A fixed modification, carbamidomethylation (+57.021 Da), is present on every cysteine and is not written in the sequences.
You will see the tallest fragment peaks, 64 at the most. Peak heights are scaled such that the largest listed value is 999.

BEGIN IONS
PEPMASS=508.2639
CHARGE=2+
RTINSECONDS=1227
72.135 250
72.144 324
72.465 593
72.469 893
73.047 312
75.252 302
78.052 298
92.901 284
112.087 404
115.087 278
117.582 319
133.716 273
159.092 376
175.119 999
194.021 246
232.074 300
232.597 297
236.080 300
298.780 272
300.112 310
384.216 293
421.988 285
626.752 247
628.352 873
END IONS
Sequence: ACRPVWAR
Est. probability: 0.90
Mods: only the fixed ones; Chemical formula: C44H70N16O10S; Theoretical neutral mass: 1014.5182 Da; Backbone bonds with an ion: 3 of 7; Order not fixed by the main ion series: A1-C2, P4-A7
Fragment assignments:
| m/z | ion |
|---|---|
| 175.119 | y1 |
| 628.352 | y5 |
| 232.074 | b2 |
| 384.216 | y6-NH3^2+ |
| 112.087 | imm R-NH3 |
| 159.092 | imm W |

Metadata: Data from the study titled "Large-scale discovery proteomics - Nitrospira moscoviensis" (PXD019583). The specimen is from Nitrospira moscoviensis. The sample: run type: fraction series; strain: M-1; genome: NZ_CP011801.1; material: cells; medium: NOB mineral salts medium with nitrite; setting: membrane bioreactor, steady state; extract: soluble protein fraction, high pH reversed-phase fractionated; fraction: high pH fraction 7. Protein cleavage by trypsin. Data acquired on Q Exactive.